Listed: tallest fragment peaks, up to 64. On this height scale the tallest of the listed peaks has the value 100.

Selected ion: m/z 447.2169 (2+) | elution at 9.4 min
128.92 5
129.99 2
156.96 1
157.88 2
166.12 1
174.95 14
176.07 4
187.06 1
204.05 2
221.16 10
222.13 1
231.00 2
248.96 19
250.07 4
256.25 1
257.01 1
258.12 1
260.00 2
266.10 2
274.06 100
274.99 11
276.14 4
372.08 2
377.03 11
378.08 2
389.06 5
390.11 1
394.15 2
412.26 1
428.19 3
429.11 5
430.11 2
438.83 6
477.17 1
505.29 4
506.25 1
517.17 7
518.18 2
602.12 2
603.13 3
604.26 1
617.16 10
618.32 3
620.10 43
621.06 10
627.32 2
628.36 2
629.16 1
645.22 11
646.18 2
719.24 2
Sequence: [Gln->pyro-Glu]-QHQQDVR
Match confidence: secure, 99%
PTMs: cyclisation to pyroglutamate on the N-terminus; Precursor mass error: +4.6 ppm; Matched intensity: 70%; Protein match: Outer-membrane lipoprotein LolB (lolB, P61321); Taxon: Escherichia coli; Order not shown by the fragments: Q1-H2
Assignments: {"y2": 274.06, "b5": 620.10, "b2": 248.96, "y1": 174.95, "b3": 377.03, "y5": 645.22, "b5+i": 621.06, "y4": 517.17, "y3": 389.06, "b5-NH3": 603.13, "b2-H2O": 231.00, "y5+i": 646.18, "b6": 719.24, "b3+i": 378.08, "y4+i": 518.18, "y3+i": 390.11, "b5-NH3+i": 604.26}

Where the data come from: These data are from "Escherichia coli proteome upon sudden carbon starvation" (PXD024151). Organism of origin: Escherichia coli. Recorded for this sample: material: cells. Peptides were produced with trypsin as the protease. Acquisition details: instrument LTQ Orbitrap Elite, fragmentation CID. MS2 resolution: low (0.5 m/z tolerance).